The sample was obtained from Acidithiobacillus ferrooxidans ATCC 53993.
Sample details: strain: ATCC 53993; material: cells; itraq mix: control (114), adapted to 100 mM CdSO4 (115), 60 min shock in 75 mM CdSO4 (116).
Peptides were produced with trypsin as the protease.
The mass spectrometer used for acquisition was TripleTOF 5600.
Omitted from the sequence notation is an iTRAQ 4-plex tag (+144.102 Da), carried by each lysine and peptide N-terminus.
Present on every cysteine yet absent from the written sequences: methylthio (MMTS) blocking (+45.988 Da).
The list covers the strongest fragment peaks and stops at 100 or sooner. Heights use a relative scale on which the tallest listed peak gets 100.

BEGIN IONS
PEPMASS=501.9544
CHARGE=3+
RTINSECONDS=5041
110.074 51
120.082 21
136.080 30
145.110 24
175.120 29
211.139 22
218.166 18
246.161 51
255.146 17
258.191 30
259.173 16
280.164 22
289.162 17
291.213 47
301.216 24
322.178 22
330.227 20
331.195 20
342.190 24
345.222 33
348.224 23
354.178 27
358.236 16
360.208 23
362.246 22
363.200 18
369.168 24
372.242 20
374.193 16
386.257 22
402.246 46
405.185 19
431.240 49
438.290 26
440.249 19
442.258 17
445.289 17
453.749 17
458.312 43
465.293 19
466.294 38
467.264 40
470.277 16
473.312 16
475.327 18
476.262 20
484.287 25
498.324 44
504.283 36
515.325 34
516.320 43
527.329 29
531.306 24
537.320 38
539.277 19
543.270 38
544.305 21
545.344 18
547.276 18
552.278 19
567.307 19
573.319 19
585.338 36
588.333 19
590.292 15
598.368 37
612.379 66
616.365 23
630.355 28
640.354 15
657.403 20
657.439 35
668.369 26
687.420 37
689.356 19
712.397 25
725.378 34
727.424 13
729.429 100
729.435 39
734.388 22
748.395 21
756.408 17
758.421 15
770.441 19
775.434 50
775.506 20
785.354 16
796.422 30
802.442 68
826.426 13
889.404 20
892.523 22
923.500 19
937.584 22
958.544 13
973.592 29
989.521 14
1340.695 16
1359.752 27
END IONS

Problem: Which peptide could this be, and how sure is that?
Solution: {"TLRVDYPIINR": "99%"}

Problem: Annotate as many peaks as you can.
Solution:
175.12 y1
289.16 y2
402.25 y3
515.33 y4
612.38 y5
775.43 y6
573.32 y9 2+
246.16 b1
729.44 b5
758.42 y6-NH3
498.32 b3-NH3
712.40 b5-NH3
218.17 a1
145.11 whole tag

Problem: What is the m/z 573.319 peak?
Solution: Ion y9 2+ is the peak at m/z 573.319: the last 9 residues (RVDYPIINR), charge 2+.

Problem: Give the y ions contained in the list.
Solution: y1, y2, y3, y4, y5, y6 and y9.